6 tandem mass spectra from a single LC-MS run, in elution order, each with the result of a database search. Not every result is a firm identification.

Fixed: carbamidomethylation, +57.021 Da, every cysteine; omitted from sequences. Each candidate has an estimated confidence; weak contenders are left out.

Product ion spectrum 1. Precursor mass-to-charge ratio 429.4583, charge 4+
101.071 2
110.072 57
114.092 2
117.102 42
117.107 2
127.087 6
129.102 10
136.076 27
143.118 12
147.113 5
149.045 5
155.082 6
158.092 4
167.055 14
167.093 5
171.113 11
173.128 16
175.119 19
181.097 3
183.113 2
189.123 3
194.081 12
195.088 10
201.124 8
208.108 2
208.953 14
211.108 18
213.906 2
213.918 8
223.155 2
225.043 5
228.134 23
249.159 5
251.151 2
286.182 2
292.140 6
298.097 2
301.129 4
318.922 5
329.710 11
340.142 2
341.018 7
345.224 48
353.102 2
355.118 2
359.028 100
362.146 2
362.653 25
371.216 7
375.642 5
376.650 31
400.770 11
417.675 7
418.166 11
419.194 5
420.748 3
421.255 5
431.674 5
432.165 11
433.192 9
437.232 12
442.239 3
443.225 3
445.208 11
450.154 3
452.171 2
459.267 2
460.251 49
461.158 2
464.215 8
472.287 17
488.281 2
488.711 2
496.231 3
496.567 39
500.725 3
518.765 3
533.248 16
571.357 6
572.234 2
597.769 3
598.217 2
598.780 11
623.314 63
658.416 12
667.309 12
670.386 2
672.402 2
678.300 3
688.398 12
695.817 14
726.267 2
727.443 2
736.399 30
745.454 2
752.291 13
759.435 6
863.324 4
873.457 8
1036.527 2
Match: VQPGHCYHLYN[+0.9840]GLR
Probability correct: 99%
Chemical formula: C76H111N23O21S
Protein match: ATP-dependent DNA/RNA helicase DHX36 (Dhx36, Q8VHK9)
Ions assigned: 175.119 y1 | 345.224 y3 | 460.251 y4 | 623.314 y5 | 736.399 y6 | 873.457 y7 | 437.232 y7++ | 1036.527 y8 | 518.765 y8++ | 598.780 y9++ | 667.309 y10++ | 445.208 y10+++ | 695.817 y11++ | 464.215 y11+++ | 496.567 y12+++ | 228.134 b2 | 419.194 b10+++ | 158.092 y1-NH3 | 442.239 y4-H2O | 443.225 y4-NH3 | 211.108 b2-NH3 | 127.087 int PG-CO | 143.118 int GL-CO | 155.082 int PG | 167.093 int GH-CO | 171.113 int GL | 195.088 int GH | 223.155 int HL-CO | 251.151 int HL | 292.140 int PGH | 298.097 int HC | 301.129 int YH | 355.118 int GHC | 452.171 int PGHC | 461.158 int HCY | 598.217 int HCYH | 752.291 int PGHCYH | 101.071 immonium Q | 110.072 immonium H | 136.076 immonium Y

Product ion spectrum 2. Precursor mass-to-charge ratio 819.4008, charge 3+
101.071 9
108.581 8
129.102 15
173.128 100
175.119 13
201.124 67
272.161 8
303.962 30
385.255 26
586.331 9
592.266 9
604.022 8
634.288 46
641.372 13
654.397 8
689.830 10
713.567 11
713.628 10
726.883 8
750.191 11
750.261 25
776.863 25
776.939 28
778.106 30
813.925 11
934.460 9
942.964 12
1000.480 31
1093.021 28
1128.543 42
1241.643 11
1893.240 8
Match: SLAGQDQ[+0.9840]EEQKLEQETQQPLR
Probability correct: 90%
Close rivals: SLAGQDQEEQ[+0.9840]KLEQETQQPLR - 5%
These differ only in where the modification sits.
Chemical formula: C101H166N30O41
Protein match: Nestin (Nes, Q6P5H2)
Ions assigned (first sequence): 175.119 y1 | 385.255 y3 | 641.372 y5 | 1241.643 y10 | 813.925 y13++ | 942.964 y15++ | 1000.480 y16++ | 1093.021 y18++ | 201.124 b2 | 272.161 b3 | 934.460 y15-NH3++ | 173.128 a2 | 101.071 immonium Q

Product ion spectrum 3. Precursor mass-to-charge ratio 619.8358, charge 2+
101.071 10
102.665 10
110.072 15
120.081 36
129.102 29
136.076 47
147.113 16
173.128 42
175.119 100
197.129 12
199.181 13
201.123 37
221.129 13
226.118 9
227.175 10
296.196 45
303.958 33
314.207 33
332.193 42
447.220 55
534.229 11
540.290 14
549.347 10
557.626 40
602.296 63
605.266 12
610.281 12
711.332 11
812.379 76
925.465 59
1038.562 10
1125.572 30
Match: ISILTTYN[+0.9840]GQK
Probability correct: 99%
Chemical formula: C55H91N13O19
Protein match: RNA helicase aquarius (Aqr, Q8CFQ3)
Ions assigned: 147.113 y1 | 332.193 y3 | 447.220 y4 | 610.281 y5 | 711.332 y6 | 812.379 y7 | 925.465 y8 | 1125.572 y10 | 201.123 b2 | 314.207 b3 | 129.102 y1-H2O | 296.196 b3-H2O | 173.128 a2 | 199.181 int IL-CO | 227.175 int IL | 101.071 immonium Q | 136.076 immonium Y

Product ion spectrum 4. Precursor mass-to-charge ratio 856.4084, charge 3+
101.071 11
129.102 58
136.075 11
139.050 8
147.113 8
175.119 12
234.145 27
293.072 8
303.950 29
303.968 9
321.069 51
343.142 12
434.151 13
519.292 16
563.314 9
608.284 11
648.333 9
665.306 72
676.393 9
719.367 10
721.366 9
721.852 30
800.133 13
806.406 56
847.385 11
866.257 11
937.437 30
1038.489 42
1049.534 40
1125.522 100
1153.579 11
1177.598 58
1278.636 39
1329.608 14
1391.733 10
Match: IKETHFDTQN[+0.9840]NISTMSAEWVSK
Probability correct: 55%
Close rivals: IKETHFDTQ[+0.9840]NNISTMSAEWVSK - 25%; IKETHFDTQNN[+0.9840]ISTMSAEWVSK - 15%
These differ only in where the modification sits.
Protein match: ATP-dependent DNA/RNA helicase DHX36 (Dhx36, Q8VHK9)
Ions assigned (first sequence): 147.113 y1 | 234.145 y2 | 519.292 y4 | 648.333 y5 | 719.367 y6 | 806.406 y7 | 937.437 y8 | 1038.489 y9 | 1125.522 y10 | 608.284 b10++ | 1329.608 b11 | 665.306 b11++ | 721.852 b12++ | 129.102 y1-H2O | 101.071 immonium Q

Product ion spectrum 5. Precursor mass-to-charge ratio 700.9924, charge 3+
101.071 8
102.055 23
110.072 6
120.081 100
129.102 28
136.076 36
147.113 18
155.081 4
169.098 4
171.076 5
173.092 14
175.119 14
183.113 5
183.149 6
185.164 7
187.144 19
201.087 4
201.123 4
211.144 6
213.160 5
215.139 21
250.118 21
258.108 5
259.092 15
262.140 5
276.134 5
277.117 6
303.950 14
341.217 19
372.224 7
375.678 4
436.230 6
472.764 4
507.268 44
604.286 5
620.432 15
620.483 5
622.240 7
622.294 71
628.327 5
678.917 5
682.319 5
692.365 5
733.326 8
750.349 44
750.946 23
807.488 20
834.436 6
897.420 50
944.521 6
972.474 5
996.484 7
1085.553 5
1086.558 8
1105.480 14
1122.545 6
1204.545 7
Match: EKNEQAFEEVFQN[+0.9840]ANFR
Probability correct: 90%
Chemical formula: C92H133N25O32
Protein match: Replication protein A 70 kDa DNA-binding subunit (Rpa1, Q8VEE4)
Ions assigned: 175.119 y1 | 436.230 y3 | 507.268 y4 | 622.294 y5 | 750.349 y6 | 375.678 y6++ | 897.420 y7 | 996.484 y8 | 1105.480 b9 | 1204.545 b10 | 733.326 y6-NH3 | 682.319 b6-H2O | 102.055 a1 | 258.108 int EQ | 259.092 int EE | 276.134 int FQ | 277.117 int FE | 101.071 immonium Q | 120.081 immonium F

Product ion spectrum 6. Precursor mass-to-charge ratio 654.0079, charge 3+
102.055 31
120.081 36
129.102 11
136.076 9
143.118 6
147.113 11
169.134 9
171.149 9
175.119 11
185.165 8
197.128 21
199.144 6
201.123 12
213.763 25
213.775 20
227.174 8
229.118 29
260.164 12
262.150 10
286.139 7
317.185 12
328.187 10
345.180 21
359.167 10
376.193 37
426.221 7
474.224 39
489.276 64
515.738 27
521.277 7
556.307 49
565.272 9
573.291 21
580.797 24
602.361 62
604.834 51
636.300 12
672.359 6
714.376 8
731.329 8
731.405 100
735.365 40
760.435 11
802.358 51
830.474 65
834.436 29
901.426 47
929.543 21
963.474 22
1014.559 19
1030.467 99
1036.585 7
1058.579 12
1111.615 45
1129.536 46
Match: KGSVDEDAVEVVELLNSR isolated at M+1
Probability correct: 99%
Chemical formula: C82H139N23O32
Protein match: tRNA wybutosine-synthesizing protein 3 homolog (Tyw3, Q8BSA9)
Ions assigned: 175.119 y1 | 262.150 y2 | 376.193 y3 | 489.276 y4 | 602.361 y5 | 731.405 y6 | 830.474 y7 | 929.543 y8 | 1058.579 y9 | 672.359 y12++ | 802.358 b8 | 901.426 b9 | 1030.467 b10 | 515.738 b10++ | 1129.536 b11 | 565.272 b11++ | 359.167 y3-NH3 | 714.376 y6-NH3 | 521.277 y9-NH3++ | 171.149 int VV-CO | 199.144 int VV | 201.123 int VE-CO | 227.174 int LL | 229.118 int VE | 286.139 int DAV | 328.187 int VEV | 102.055 immonium E

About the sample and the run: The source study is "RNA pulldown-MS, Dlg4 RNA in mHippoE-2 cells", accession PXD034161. Derived from Mus musculus. The study seeks RNA-binding proteins that prefer m6A-modified RNA, using a biotinylated RNA bait from a known m6A site in the Dlg4 (PSD-95) mRNA 3'-UTR. Lysates of a mouse hippocampal cell line were pulled down with m6A-RNA, unmodified A-RNA or no RNA, and the eluates were compared by proteomics. Sample conditions: strain: mHippoE-2; material: hippocampal cell line lysate; extract: RNA pulldown, streptavidin-agarose, biotin elution. Proteins were cut into peptides with trypsin. Acquired on Q Exactive HF.